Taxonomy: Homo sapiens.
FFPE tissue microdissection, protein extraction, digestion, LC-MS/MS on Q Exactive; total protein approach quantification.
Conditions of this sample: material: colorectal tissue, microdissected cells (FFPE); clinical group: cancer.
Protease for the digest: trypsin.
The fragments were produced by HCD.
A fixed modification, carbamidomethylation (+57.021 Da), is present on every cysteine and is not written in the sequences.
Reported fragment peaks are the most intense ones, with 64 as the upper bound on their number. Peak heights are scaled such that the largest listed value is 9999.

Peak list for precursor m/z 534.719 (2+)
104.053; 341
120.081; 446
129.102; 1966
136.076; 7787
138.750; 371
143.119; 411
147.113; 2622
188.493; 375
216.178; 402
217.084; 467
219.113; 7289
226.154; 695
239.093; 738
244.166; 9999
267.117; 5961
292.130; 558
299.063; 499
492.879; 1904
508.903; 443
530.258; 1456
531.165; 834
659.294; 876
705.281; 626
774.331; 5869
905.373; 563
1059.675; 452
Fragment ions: 147.113 is y1, 244.166 is y2, 530.258 is y5, 659.294 is y6, 774.331 is y7, 905.373 is y8, 129.102 is y1-H2O, 226.154 is y2-H2O, 267.117 is a2, 104.053 is immonium M, 136.076 is immonium Y
Hits: {"YMDEGNDPK": "99%"}
Mods: none
Formula: C44H65N11O18S
Calculated monoisotopic mass: 1067.4230 Da
Intensity explained: 71%
Cleavages seen: 6 of 8
Protein match: Tigger transposable element-derived protein 2 (TIGD2, Q4W5G0)
Residues: 346-354
Precursor neutral mass: 1067.423 Da